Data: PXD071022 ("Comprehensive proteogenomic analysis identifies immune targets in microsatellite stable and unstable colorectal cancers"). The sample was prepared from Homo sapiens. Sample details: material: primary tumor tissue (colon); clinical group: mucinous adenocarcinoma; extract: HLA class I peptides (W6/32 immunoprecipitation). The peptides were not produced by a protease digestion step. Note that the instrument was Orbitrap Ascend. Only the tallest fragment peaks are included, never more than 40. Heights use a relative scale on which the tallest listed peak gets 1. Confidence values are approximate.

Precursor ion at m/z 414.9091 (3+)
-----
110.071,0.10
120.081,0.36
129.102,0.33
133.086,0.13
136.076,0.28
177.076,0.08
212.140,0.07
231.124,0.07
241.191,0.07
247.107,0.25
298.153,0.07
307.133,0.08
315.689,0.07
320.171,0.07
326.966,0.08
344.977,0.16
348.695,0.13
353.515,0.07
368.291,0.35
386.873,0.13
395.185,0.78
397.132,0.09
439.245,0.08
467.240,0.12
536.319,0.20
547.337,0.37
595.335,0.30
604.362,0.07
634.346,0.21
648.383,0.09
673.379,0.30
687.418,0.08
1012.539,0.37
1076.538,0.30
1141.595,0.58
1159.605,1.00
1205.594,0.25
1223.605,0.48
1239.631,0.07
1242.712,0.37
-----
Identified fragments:
| m/z | ion |
|---|---|
| 547.34 | y4 |
| 648.38 | y5 +T |
| 320.17 | b2 +RY |
| 467.24 | b3 +F |
| 595.34 | b4 +K |
| 348.70 | b5²⁺ +T |
| 315.69 | y5-H2O²⁺ |
| 439.25 | a3 |
| 1242.71 | p |
| 120.08 | Imm-F |
| 136.08 | Imm-Y |
First choice: RYFKTPRKF
Estimated confidence: near certain, 99%
Alternatives: -
Monoisotopic mass: 1241.7033 Da
Error: +1.7 ppm
Matched intensity: 25%
Cleavages seen: 4 of 8
Organism: Homo sapiens
Observed mass: 1241.705 Da
Residues the ladder does not order: R1-Y2, P6-F9